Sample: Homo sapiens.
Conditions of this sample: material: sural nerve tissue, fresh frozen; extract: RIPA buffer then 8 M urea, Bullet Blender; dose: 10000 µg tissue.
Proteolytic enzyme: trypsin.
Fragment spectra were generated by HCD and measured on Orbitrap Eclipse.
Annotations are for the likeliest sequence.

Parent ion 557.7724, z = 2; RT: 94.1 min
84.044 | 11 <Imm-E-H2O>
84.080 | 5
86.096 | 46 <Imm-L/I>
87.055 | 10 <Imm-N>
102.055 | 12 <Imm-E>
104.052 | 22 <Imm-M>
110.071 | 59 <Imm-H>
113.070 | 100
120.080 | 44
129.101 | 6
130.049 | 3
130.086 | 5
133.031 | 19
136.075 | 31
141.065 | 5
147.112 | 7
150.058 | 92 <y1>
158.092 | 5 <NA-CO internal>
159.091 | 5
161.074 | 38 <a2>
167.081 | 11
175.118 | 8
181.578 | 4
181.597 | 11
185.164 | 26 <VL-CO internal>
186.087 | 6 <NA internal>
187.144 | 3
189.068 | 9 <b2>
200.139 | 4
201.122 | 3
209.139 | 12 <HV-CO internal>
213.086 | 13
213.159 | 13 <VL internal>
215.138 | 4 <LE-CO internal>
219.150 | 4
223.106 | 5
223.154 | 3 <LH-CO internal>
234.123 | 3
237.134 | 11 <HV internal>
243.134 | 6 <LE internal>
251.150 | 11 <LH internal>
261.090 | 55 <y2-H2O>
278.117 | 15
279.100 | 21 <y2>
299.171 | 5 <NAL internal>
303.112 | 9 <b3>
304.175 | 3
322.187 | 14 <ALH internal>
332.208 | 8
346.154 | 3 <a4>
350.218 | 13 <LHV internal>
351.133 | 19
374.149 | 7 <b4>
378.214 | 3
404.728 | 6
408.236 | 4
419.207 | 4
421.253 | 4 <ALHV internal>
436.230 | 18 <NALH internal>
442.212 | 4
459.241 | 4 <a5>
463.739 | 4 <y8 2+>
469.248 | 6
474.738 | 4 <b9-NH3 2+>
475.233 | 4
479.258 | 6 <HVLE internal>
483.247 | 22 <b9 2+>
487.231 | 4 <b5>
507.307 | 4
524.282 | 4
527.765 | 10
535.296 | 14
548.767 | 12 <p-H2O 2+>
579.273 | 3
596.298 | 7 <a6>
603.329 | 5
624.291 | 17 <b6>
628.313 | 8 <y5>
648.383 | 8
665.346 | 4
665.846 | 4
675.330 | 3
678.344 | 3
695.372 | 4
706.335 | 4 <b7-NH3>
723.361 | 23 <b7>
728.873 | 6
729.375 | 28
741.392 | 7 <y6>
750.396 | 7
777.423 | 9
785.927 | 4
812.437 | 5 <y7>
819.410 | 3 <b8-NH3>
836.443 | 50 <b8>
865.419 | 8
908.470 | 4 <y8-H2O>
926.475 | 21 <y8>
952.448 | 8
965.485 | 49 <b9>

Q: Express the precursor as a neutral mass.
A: The expression (m/z − 1.00728) × 2 evaluates to 1113.530 Da.

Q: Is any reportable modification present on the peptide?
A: No, none to report.

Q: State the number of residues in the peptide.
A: Residues: 10.

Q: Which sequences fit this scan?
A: GMNALHVLEM
How sure: 0.99

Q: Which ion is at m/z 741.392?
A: The annotation at m/z 741.392 is y6, which stands for the last 6 residues (LHVLEM), charge 1+.

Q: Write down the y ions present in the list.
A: y1, y2, y5, y6, y7 and y8.

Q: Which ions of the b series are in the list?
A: b2, b3, b4, b5, b6, b7, b8 and b9.

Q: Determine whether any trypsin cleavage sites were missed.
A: It has none.